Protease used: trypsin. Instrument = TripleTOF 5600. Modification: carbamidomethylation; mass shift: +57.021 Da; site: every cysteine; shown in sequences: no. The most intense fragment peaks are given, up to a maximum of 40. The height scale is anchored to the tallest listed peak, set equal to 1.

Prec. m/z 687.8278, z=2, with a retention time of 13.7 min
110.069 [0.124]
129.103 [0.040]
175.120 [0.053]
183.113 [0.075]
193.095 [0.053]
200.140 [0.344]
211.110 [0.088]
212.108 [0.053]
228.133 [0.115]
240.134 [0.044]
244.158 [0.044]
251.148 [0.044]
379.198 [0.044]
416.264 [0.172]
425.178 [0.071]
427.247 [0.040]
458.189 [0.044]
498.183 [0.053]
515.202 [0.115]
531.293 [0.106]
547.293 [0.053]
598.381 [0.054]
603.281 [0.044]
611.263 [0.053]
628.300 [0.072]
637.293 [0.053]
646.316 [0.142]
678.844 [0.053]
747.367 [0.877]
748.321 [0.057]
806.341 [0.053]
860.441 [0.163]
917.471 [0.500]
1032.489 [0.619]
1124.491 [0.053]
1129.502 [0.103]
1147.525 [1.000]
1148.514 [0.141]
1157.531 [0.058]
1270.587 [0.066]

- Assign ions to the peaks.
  {"1147.525": "y10", "747.367": "y6", "1032.489": "y9", "917.471": "y8", "200.140": "a2", "416.264": "y3", "860.441": "y7", "646.316": "y5", "228.133": "b2", "515.202": "b5", "531.293": "y4", "1129.502": "y10-H2O", "211.110": "b2-NH3", "628.300": "b6", "175.120": "y1", "498.183": "b5-NH3", "611.263": "b6-NH3", "458.189": "b4"}

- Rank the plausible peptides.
  #1 NLDDGITDDQLR 99%

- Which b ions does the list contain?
  b2, b4, b5 and b6.

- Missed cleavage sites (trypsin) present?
  Count: 0.